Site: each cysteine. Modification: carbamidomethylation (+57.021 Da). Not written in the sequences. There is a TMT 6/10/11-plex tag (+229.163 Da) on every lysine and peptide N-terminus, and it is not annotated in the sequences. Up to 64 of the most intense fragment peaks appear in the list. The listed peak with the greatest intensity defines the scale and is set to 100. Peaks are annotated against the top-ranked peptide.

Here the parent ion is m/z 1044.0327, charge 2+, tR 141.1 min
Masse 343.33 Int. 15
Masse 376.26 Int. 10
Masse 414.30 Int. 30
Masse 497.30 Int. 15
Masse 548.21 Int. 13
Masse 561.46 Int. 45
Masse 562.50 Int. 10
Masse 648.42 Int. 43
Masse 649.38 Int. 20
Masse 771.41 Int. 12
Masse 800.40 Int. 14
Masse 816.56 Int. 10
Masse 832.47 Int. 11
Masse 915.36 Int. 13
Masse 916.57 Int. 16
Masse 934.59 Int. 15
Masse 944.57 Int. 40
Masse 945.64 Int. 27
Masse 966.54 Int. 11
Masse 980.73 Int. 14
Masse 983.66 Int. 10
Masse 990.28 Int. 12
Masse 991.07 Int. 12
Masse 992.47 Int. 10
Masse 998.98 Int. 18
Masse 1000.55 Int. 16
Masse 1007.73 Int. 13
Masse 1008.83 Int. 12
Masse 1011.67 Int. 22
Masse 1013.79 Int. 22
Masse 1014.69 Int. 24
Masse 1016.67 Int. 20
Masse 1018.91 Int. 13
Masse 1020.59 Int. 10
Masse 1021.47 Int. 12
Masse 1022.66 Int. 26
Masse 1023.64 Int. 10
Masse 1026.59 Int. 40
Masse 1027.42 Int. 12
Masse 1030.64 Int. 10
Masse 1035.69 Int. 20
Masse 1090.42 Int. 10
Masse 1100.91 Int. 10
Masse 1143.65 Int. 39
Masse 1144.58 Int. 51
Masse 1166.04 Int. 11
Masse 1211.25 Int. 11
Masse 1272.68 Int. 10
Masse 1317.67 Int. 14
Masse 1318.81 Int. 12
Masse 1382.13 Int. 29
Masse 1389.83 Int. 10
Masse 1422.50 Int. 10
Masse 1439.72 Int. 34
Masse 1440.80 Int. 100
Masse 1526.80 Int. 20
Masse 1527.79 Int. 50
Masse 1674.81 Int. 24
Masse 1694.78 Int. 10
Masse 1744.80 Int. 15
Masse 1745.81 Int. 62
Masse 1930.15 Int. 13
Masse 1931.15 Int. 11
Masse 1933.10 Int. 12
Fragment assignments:
1143.65,y10
1439.72,y13 +PAQ
1526.80,y14 +S
1744.80,y16 +AF
343.33,b1 +I
414.30,b2 +A
561.46,b3 +F
648.42,b4 +S
816.56,b6 +PA
944.57,b7 +Q
1317.67,b10 +PLY
1674.81,b14-18
916.57,a7
562.50,b3 isotope
649.38,b4 isotope
945.64,b7 isotope
1318.81,b10 isotope
Best candidate: IAFSPAQPLYACGSYGR, 90%
Chemical formula: C92[13C]4H144N23[15N]O26S | Monoisotopic mass: 2086.0509 Da | Taxon: Homo sapiens | Precursor neutral mass: 2086.051 Da | Residues the ladder does not order: P5-A6, P8-Y10, A11-R17

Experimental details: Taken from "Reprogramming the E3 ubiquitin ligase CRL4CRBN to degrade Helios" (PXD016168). Organism: Homo sapiens. Peptides were produced with trypsin as the protease. Acquisition: CID on Orbitrap Fusion Lumos. The fragment scans are low resolution (about ±0.5 m/z).